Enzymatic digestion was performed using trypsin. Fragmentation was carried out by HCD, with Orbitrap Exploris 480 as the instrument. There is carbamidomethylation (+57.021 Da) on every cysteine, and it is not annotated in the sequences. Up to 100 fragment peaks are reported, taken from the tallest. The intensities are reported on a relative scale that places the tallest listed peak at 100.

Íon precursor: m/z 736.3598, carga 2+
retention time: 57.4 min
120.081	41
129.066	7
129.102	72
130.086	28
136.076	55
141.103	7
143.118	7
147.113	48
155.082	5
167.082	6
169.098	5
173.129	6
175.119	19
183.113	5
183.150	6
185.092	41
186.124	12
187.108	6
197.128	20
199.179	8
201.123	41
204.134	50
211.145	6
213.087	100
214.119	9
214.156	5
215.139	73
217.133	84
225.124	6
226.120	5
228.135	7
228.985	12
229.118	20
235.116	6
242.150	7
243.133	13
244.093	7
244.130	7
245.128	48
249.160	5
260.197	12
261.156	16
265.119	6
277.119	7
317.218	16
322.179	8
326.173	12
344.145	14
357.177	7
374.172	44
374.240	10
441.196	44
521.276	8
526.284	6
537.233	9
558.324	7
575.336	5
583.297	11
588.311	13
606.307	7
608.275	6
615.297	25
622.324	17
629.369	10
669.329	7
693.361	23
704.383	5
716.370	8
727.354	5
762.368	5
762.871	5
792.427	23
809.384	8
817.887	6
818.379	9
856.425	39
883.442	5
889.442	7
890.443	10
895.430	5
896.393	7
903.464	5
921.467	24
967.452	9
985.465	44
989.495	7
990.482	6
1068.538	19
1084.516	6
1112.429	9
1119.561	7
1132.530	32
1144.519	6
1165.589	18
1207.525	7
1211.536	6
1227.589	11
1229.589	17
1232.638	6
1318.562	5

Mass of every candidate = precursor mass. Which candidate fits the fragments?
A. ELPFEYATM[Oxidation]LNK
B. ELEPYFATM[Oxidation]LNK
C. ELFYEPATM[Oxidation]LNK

A, that is, ELPFEYATM[Oxidation]LNK. Matched b and y ions stand at 12 for A, 9 for B and 9 for C.

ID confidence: confident
Interpreted peaks:
120.081  Imm-F
129.102  y1-18
130.086  y1-17
136.076  Imm-Y
147.113  y1
215.139  a2
225.124  b2-18
243.133  b2
244.130  y2-17
261.156  y2
322.179  b3-18
374.172  int(PFE)
374.240  y3
521.276  y4
537.233  int(PFEY)
558.324  y5-64
583.297  y10-64(2+)
608.275  int(PFEYA)
615.297  y10(2+)
622.324  y5
693.361  y6
727.354  prec-18(2+)
792.427  y7-64
856.425  y7
921.467  y8-64
967.452  y8-18
985.465  y8
1068.538  y9-64
1132.530  y9
1165.589  y10-64
1229.589  y10